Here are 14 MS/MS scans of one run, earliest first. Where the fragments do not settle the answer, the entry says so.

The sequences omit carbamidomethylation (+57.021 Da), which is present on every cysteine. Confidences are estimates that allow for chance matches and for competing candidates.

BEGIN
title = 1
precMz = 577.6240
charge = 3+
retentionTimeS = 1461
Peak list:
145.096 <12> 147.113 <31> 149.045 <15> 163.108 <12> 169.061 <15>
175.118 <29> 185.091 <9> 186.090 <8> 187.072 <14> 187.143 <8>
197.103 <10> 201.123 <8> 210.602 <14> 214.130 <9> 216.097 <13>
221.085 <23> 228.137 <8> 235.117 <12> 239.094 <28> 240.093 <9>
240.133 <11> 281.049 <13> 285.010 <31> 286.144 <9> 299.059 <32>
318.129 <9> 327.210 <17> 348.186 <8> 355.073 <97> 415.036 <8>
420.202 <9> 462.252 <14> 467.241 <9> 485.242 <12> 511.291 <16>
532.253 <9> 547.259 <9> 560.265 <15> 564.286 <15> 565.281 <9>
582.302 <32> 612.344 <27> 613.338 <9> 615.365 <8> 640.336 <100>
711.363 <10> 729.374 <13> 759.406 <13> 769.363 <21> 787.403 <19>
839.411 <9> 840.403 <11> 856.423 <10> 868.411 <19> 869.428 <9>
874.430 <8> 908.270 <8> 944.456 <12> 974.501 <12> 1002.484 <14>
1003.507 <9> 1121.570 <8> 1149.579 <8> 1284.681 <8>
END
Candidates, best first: no peptide assigned
Observed mass: 1729.850 Da

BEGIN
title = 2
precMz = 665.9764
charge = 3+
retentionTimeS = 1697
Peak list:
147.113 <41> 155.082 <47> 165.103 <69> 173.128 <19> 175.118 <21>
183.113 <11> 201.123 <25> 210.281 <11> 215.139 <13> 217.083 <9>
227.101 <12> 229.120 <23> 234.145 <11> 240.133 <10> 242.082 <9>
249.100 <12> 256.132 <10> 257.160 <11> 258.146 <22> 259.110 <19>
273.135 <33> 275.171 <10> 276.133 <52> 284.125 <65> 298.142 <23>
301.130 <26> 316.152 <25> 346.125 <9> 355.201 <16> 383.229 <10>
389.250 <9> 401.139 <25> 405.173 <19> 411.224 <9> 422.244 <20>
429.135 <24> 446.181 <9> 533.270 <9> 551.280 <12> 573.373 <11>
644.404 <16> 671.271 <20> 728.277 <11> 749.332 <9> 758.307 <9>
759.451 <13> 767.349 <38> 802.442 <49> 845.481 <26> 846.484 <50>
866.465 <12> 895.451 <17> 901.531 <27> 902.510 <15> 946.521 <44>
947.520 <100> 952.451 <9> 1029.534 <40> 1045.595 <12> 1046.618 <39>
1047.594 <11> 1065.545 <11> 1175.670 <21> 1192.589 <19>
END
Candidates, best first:
- FQELESETLKSEEFQK and an aluminium ion in place of three protons (+23.958 Da), position not fixed by the fragments: probable
Observed mass: 1994.907 Da
Peak labels: 147.11 y1, 257.16 y2-H2O, 258.15 y2-NH3, 259.11 b2-NH3, 275.17 y2, 276.13 b2, 346.13 internal-ESE, 401.14 a3, 405.17 internal-EFQ, 422.24 y3, 429.14 b3, 533.27 y4-H2O, 551.28 y4, 671.27 b5, 749.33 y6-H2O, 767.35 y6, 895.45 y7

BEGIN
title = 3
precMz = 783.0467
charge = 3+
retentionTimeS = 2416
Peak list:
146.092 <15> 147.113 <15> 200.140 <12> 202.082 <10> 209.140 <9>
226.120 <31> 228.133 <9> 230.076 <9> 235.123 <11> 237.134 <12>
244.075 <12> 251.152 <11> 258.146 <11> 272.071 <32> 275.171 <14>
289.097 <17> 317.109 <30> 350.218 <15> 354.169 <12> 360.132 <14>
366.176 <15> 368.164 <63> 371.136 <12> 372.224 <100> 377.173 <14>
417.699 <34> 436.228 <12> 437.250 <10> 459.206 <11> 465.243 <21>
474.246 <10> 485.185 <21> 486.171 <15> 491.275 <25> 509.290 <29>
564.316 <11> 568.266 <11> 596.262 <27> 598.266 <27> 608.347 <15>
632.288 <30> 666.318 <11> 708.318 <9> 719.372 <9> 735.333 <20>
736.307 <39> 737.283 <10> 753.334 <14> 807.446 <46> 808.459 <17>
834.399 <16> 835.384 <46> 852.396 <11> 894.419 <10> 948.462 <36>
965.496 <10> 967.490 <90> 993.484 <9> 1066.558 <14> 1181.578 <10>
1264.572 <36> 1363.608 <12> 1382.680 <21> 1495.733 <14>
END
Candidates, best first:
- QCVDLHVISNDVCAQVHPQK: secure
Observed mass: 2346.118 Da
Peak labels: 147.11 y1, 200.14 internal-QV-CO, 202.08 internal-SN, 209.14 internal-HV-CO, 226.12 internal-PQ, 228.13 internal-QV, 230.08 internal-ND, 237.13 internal-HV, 251.15 internal-LH, 258.15 y2-NH3, 272.07 b2-NH3, 275.17 y2, 289.10 b2, 317.11 internal-SND, 350.22 internal-LHV, 360.13 internal-CAQ, 366.18 internal-DLH, 368.16 b6-H2O++, 371.14 b3-NH3, 372.22 y3, 377.17 b6++, 417.70 b7-H2O++, 436.23 internal-AQVH, 437.25 internal-HVIS, 465.24 internal-VDLH, 474.25 b8-H2O++, 485.19 b4-H2O, 486.17 b4-NH3, 491.28 y4-H2O, 509.29 y4, 598.27 b5-H2O, 608.35 y5, 632.29 b11-H2O++, 719.37 y6-NH3, 735.33 b6-H2O, 736.31 b6-NH3, 753.33 b6, 807.45 y7, 834.40 b7-H2O, 835.38 b7-NH3, 852.40 b7, 948.46 b8-NH3, 965.50 b8, 967.49 y8, 1066.56 y9, 1181.58 y10, 1264.57 b11-NH3, 1363.61 b12-NH3, 1495.73 y13

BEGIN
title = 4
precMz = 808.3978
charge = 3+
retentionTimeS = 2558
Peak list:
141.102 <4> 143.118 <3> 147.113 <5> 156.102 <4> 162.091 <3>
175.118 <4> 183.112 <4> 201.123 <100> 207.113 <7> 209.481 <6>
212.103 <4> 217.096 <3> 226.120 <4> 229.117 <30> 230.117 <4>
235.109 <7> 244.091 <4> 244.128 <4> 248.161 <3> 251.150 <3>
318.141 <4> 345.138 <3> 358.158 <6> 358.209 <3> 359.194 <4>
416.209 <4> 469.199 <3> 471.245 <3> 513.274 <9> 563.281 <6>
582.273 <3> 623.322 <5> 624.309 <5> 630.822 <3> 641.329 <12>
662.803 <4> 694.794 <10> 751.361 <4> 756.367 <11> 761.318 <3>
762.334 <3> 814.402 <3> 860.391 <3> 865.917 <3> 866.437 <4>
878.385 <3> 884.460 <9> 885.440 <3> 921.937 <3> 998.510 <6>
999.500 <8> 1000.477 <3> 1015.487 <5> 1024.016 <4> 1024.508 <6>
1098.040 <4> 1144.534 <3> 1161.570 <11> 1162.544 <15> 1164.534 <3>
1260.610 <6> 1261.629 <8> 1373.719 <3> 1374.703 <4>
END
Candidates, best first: not identified
Observed mass: 2422.172 Da

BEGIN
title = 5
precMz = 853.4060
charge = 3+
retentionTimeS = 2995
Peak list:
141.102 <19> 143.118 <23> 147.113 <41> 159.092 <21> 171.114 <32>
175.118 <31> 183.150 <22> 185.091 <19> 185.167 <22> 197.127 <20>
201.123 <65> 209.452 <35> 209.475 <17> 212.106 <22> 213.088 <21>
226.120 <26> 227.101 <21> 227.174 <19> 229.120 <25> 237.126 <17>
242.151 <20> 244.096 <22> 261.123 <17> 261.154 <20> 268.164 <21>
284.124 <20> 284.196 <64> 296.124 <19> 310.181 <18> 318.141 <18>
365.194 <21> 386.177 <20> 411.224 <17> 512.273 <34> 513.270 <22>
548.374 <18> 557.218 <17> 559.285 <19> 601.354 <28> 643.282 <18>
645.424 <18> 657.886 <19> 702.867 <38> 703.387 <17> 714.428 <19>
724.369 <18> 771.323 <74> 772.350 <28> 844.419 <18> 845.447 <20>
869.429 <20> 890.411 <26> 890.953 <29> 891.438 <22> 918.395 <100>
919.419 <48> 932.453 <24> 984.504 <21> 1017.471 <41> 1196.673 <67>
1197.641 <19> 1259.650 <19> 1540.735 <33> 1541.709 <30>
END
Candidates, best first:
- VHQYDQFVPSEENMDLLTTYK at M+1: probable
- VHQYDQFVPSEEN[Deamidated]MDLLTTYK: outside chance
The 1 Da shift has two readings: isotope or deamidation.
Observed mass: 2557.196 Da (M+1 peak)
Peak labels for the first candidate: 147.11 y1, 310.18 y2, 365.19 b3, 386.18 b6++, 411.22 y3, 512.27 y4, 557.22 internal-PSEEN, 643.28 b5, 890.41 a7, 918.40 b7, 984.50 y8, 1017.47 b8, 1540.74 y13

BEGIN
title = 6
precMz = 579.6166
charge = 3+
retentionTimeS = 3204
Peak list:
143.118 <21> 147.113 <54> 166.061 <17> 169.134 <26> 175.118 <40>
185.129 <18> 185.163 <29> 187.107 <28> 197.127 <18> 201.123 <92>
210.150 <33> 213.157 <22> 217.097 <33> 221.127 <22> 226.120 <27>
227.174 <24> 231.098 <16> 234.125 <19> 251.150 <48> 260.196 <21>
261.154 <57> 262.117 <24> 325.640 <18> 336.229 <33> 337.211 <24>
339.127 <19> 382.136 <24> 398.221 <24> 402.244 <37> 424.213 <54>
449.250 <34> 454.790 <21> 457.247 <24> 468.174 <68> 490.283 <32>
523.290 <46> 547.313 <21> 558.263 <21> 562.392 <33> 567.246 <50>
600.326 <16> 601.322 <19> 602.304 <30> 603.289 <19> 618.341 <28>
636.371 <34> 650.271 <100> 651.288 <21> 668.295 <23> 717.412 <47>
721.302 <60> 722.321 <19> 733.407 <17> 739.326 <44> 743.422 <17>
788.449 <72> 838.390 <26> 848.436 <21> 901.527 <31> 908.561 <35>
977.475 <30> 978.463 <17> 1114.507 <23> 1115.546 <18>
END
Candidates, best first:
- FNTFIHEDIW[Dioxidation]NIR: uncertain
Observed mass: 1735.828 Da
Peak labels: 175.12 y1, 234.13 a2, 262.12 b2, 402.24 y3, 602.30 y4-H2O, 603.29 y4-NH3, 668.30 b10++, 733.41 y5, 848.44 y6, 977.48 y7, 1114.51 y8

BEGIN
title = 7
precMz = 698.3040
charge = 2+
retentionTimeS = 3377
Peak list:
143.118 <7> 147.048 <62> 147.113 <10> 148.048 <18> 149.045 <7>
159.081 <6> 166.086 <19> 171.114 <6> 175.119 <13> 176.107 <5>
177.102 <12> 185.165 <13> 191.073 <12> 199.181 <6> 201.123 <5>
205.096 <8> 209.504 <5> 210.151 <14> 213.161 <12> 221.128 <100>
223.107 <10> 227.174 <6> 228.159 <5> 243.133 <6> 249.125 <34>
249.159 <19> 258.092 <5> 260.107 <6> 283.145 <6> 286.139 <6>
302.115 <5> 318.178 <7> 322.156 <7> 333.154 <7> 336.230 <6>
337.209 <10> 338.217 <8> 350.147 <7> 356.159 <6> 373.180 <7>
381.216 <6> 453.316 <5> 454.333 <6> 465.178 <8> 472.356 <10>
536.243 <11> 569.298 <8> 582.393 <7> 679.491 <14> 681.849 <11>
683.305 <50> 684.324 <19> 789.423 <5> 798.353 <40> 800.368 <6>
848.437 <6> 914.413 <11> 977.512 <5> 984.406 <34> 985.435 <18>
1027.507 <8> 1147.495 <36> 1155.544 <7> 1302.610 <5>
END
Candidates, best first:
- TFYWDFYTN[Ammonia-loss]R: favoured
Observed mass: 1394.593 Da
Peak labels: 175.12 y1, 221.13 a2, 249.13 b2, 333.15 y5-H2O++, 356.16 y3-NH3, 373.18 y3, 465.18 internal-YWD, 536.24 y4, 683.31 y5, 798.35 y6, 984.41 y7, 1147.50 y8

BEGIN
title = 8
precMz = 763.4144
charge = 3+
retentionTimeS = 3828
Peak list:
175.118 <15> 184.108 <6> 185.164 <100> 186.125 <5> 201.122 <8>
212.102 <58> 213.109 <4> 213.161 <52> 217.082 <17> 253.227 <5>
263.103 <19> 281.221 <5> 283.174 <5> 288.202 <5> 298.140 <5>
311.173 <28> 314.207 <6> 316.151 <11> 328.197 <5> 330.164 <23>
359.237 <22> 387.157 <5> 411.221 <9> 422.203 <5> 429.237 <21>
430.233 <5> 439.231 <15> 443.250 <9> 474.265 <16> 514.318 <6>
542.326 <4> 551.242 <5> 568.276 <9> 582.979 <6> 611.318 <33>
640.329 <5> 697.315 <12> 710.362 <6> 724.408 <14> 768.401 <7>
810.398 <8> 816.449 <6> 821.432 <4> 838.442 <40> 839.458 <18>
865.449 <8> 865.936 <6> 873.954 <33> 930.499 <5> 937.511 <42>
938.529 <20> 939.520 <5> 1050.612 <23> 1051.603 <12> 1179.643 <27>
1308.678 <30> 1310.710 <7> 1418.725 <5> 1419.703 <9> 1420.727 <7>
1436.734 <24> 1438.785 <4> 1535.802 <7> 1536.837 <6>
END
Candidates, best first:
- LVTDLPNVQEEIVNIHN[Deamidated]ALR: secure
Observed mass: 2287.221 Da
Peak labels: 175.12 y1, 184.11 internal-PN-CO, 185.16 a2, 201.12 internal-VT, 212.10 internal-PN, 213.16 b2, 217.08 internal-TD, 288.20 y2, 298.14 internal-VTD-H2O, 314.21 b3, 316.15 internal-VTD, 330.16 internal-TDL, 359.24 y3, 411.22 b4-H2O, 429.24 b4, 439.23 internal-PNVQ, 474.27 y4, 514.32 a5, 542.33 b5, 611.32 y5, 697.32 internal-PNVQEE, 710.36 y12-NH3++, 724.41 y6, 768.40 y13++, 821.43 y7-NH3, 838.44 y7, 865.45 y15-NH3++, 873.95 y15++, 930.50 y16++, 937.51 y8, 1050.61 y9, 1179.64 y10, 1308.68 y11, 1418.73 y12-H2O, 1419.70 y12-NH3, 1436.73 y12, 1535.80 y13

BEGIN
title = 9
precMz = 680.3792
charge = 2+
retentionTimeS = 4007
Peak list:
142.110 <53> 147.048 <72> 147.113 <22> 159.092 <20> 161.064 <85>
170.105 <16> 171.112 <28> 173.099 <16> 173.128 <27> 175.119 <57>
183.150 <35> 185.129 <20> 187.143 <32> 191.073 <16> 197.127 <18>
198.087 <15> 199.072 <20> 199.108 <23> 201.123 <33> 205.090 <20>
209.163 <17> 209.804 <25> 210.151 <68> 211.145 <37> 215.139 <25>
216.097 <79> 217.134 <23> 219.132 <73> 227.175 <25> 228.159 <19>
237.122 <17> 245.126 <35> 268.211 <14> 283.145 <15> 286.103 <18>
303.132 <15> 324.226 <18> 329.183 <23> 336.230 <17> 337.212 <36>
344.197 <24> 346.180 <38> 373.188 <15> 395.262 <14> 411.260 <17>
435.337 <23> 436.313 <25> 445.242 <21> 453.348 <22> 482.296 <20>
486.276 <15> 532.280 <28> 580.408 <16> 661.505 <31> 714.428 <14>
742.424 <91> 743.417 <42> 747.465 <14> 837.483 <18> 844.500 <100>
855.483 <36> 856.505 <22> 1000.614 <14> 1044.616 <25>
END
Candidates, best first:
- TPFVSPLLASQSL: secure
Observed mass: 1358.744 Da
Peak labels: 171.11 a2, 199.11 b2, 201.12 y2-H2O, 219.13 y2, 303.13 internal-SQS, 324.23 internal-PLL, 329.18 y3-H2O, 344.20 internal-PFV, 346.18 b3, 411.26 internal-SPLL, 445.24 b4, 482.30 internal-PLLAS, 532.28 b5, 742.42 b7, 837.48 b8-H2O, 855.48 b8

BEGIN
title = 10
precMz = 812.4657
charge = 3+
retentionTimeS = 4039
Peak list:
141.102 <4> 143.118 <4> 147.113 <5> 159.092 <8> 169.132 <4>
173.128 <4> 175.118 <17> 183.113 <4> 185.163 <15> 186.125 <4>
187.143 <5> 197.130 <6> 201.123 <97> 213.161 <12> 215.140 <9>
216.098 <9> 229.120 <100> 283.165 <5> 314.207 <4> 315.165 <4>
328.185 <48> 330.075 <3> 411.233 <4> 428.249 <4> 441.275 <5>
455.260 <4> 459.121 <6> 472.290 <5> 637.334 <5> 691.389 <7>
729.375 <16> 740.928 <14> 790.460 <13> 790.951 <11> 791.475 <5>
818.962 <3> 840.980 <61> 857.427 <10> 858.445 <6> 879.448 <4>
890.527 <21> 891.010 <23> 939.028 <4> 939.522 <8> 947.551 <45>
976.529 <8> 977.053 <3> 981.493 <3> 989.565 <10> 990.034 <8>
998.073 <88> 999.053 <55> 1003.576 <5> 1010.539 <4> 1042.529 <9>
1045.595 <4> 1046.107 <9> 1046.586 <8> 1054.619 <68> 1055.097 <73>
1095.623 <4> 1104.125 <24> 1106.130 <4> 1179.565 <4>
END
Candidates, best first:
- DIVLTNVTVVQLLR[Methyl]QPCPVTR: probable
Observed mass: 2434.375 Da
Peak labels: 169.13 internal-PV-CO, 175.12 y1, 187.14 internal-LT-CO, 197.13 internal-PV, 201.12 a2, 213.16 internal-IV, 215.14 internal-LT, 216.10 internal-TN, 229.12 b2, 314.21 internal-VLT, 315.17 internal-TNV, 328.19 b3, 428.25 internal-VLTN, 441.28 b4, 455.26 y4-NH3, 472.29 y4, 691.39 y11++, 729.38 y6, 740.93 y12++, 790.46 y13++, 840.98 y14++, 857.43 y7, 890.53 y15++, 939.03 y16-NH3++, 939.52 y16-NH3++ isotope, 947.55 y16++, 989.57 y17-NH3++, 998.07 y17++, 1010.54 y8-NH3, 1045.60 y18-H2O++, 1046.11 y18-NH3++, 1054.62 b10, 1095.62 y19-NH3++, 1104.13 y19++

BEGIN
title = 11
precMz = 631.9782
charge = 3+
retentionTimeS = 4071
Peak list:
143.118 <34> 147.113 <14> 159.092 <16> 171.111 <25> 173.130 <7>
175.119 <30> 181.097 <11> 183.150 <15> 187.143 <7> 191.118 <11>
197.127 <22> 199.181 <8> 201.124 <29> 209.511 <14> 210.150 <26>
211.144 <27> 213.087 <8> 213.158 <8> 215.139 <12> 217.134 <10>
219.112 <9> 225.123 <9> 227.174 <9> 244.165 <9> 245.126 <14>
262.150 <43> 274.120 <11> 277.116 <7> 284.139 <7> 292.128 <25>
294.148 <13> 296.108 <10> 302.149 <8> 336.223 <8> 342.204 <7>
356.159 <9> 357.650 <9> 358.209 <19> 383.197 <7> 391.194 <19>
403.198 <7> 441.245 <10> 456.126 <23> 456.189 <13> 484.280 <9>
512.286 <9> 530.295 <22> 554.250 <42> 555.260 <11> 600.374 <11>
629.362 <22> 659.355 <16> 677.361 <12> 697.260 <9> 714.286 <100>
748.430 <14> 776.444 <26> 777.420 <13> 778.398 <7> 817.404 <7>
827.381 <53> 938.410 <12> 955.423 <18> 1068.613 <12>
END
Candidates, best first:
- FPLFTAVYQICYESR: secure
Observed mass: 1892.913 Da
Peak labels: 143.12 internal-AV-CO, 171.11 internal-AV, 175.12 y1, 183.15 internal-PL-CO, 211.14 internal-PL, 217.13 a2, 245.13 b2, 262.15 y2, 274.12 internal-IC, 292.13 internal-YQ, 357.65 y5++, 358.21 b3, 391.19 y3, 530.30 internal-PLFTA, 554.25 y4, 629.36 internal-PLFTAV, 659.36 b6-H2O, 677.36 b6, 697.26 y5-NH3, 714.29 y5, 776.44 b7, 827.38 y6, 938.41 y7-NH3, 955.42 y7

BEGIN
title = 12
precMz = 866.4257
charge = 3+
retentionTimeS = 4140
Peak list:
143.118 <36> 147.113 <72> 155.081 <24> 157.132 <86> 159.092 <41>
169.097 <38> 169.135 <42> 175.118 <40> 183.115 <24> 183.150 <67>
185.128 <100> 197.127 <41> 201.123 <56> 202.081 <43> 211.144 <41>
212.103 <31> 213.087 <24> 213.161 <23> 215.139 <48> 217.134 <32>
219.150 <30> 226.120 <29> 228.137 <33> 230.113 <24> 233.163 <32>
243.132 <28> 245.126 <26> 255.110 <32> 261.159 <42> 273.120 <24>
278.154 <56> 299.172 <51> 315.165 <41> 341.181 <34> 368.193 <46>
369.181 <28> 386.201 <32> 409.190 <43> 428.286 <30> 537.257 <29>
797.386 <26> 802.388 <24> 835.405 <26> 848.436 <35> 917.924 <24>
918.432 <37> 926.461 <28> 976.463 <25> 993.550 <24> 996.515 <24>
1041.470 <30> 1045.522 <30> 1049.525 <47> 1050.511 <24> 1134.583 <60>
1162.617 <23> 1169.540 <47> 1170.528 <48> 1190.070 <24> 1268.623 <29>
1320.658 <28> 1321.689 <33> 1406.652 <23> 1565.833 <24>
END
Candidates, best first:
- IANSLFVQN[Deamidated]GFHVNEEFLQMMK: favoured
- IANSLFVQNGFHVN[Deamidated]EEFLQMMK: outside chance
- IANSLFVQ[Deamidated]NGFHVNEEFLQMMK: outside chance
Observed mass: 2596.255 Da
Peak labels for the first candidate: 147.11 y1, 157.13 a2, 185.13 b2, 255.11 internal-ANS-H2O, 273.12 internal-ANS, 278.15 y2, 299.17 b3, 315.17 internal-NSL, 368.19 b4-H2O, 369.18 b4-NH3, 386.20 b4, 409.19 y3, 537.26 y4, 917.92 y15-H2O++, 918.43 y15-H2O++ isotope, 926.46 y7, 976.46 y16++, 1041.47 y17-NH3++, 1045.52 b10, 1169.54 y9, 1268.62 y10

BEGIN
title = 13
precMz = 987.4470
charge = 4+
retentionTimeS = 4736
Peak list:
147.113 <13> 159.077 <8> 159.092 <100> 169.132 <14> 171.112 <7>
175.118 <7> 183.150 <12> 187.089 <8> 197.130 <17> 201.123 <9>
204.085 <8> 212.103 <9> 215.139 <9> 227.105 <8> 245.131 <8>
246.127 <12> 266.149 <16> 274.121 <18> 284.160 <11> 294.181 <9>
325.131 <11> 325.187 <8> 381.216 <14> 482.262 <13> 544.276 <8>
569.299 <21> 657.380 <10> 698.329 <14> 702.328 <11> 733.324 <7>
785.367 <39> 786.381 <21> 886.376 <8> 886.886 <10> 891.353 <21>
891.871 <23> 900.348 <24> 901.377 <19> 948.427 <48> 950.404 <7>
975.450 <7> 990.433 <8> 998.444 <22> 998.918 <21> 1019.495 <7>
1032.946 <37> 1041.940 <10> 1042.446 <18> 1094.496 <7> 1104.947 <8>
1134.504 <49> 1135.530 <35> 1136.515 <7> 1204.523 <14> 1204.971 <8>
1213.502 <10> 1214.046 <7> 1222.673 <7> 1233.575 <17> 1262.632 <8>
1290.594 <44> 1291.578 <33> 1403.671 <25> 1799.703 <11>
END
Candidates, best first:
- LPNTFCGENMHM[Oxidation]TSYPVSWSSVIGVWYSESTSFK at M+2: uncertain
- LPNTFCGENM[Oxidation]HMTSYPVSWSSVIGVWYSESTSFK at M+2: uncertain
Same sequence; the site is what is uncertain.
Observed mass: 3945.759 Da (M+2 peak)
Peak labels for the first candidate: 147.11 y1, 159.09 Imm-W, 171.11 internal-IG, 183.15 a2, 212.10 internal-PN, 266.15 internal-PVS-H2O, 284.16 internal-PVS, 294.18 y2, 325.19 b3, 381.22 y3, 482.26 y4, 569.30 y5, 698.33 y6, 733.32 b6, 785.37 y7, 786.38 y14-H2O++, 891.35 b15-H2O++, 900.35 b15++, 901.38 b8-H2O, 948.43 y8, 975.45 y17++, 1032.95 b18-H2O++, 1041.94 b18++, 1042.45 b18++ isotope, 1134.50 y9, 1213.50 b21-NH3++, 1233.58 y10, 1290.59 y11, 1403.67 y12, 1799.70 b15

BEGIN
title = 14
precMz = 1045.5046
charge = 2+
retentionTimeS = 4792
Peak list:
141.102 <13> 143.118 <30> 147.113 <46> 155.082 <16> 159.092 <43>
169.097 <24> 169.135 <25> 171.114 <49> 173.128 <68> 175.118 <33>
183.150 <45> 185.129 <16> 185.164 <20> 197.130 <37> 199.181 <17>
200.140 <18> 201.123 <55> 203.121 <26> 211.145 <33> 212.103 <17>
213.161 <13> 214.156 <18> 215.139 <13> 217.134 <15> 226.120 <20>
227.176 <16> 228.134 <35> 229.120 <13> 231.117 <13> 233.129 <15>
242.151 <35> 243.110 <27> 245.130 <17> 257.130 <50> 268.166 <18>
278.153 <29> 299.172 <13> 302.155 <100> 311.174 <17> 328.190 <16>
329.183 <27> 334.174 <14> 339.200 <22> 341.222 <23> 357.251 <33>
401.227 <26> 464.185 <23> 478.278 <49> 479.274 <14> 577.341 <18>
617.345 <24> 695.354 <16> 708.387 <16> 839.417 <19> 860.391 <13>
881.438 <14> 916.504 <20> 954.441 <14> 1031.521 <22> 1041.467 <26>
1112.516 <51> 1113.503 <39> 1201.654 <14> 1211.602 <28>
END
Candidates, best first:
- GLMVYANQVASDMMVSLMK at M+2: probable
- GLMVYAN[Deamidated]QVASDMMVSLMK at M+1: outside chance
The 1 Da shift has two readings: isotope or deamidation.
Observed mass: 2088.995 Da (M+2 peak)
Peak labels for the first candidate: 143.12 a2, 147.11 y1, 171.11 b2, 278.15 y2, 299.17 internal-QVA, 302.16 b3, 401.23 b4, 478.28 y4, 577.34 y5, 708.39 y6, 839.42 y7, 860.39 b8-NH3, 954.44 y8, 1041.47 y9, 1112.52 y10, 1211.60 y11

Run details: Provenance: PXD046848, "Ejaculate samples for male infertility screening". The sample was obtained from Homo sapiens. Sample conditions: material: whole ejaculate; clinical group: healthy normozoospermic fertile. The sample was digested using trypsin. Instrument for these spectra: Q Exactive HF.